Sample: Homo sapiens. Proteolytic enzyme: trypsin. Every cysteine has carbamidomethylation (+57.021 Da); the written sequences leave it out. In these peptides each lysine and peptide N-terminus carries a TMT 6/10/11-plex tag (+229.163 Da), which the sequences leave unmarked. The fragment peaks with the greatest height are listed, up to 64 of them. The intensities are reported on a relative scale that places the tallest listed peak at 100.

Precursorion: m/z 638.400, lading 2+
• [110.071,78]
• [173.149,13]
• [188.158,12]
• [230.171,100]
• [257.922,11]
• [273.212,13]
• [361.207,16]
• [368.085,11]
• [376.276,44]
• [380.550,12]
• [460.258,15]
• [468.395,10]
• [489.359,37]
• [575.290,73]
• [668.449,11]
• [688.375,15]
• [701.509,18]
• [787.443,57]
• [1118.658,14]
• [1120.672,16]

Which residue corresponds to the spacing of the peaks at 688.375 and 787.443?
The separation is 99.068, consistent with valine (V) at residue mass 99.068.

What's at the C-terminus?
Lysine, symbol K.

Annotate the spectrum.
376.276 y1
489.359 y2
701.509 y4
460.258 b2
575.290 b3
688.375 b4
787.443 b5
230.171 tag ion

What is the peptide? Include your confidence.
- TEDLVLK (0.99)